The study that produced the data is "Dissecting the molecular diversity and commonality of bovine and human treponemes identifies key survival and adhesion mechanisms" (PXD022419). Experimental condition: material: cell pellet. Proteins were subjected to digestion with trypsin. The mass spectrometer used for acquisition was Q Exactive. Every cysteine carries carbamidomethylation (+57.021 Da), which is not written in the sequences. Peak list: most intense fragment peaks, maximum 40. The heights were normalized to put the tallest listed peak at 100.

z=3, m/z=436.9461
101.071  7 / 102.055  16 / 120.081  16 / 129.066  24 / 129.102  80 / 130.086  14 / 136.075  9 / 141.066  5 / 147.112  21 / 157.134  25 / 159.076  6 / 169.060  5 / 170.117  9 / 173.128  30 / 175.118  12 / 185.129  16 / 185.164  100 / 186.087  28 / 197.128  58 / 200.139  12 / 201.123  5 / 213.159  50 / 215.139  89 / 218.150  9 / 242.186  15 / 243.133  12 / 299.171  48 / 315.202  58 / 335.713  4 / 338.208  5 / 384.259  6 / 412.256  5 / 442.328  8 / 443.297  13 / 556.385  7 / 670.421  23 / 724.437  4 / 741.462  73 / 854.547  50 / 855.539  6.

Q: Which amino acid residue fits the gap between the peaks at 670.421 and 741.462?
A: A residue mass of 71.037, that of alanine (A), matches the observed gap of 71.041.

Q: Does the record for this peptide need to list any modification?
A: No, there is none to report.

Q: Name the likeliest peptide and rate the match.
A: EIIVLANLKPAK
Conf.: 99%

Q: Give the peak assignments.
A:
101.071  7 [n/a] / 102.055  16 [a1] / 120.081  16 [n/a] / 129.066  24 [n/a] / 129.102  80 [y1-H2O] / 130.086  14 [y1-NH3] / 136.075  9 [n/a] / 141.066  5 [n/a] / 147.112  21 [y1] / 157.134  25 [int. LA-CO] / 159.076  6 [n/a] / 169.060  5 [n/a] / 170.117  9 [n/a] / 173.128  30 [n/a] / 175.118  12 [n/a] / 185.129  16 [int. LA] / 185.164  100 [int. IV-CO] / 186.087  28 [int. AN] / 197.128  58 [n/a] / 200.139  12 [y2-H2O] / 201.123  5 [y2-NH3] / 213.159  50 [int. IV] / 215.139  89 [a2] / 218.150  9 [y2] / 242.186  15 [int. LK] / 243.133  12 [b2] / 299.171  48 [int. LAN] / 315.202  58 [y3] / 335.713  4 [y6(2+)] / 338.208  5 [b3-H2O] / 384.259  6 [n/a] / 412.256  5 [int. LANL] / 442.328  8 [n/a] / 443.297  13 [y4] / 556.385  7 [y5] / 670.421  23 [y6] / 724.437  4 [y7-NH3] / 741.462  73 [y7] / 854.547  50 [y8] / 855.539  6 [n/a].

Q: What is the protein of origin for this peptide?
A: Methionine--tRNA ligase (ygjH, A0A0B7GW21, Treponema phagedenis), residues 67 to 78 (other genes whose proteins hold it: 1).

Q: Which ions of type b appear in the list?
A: b2.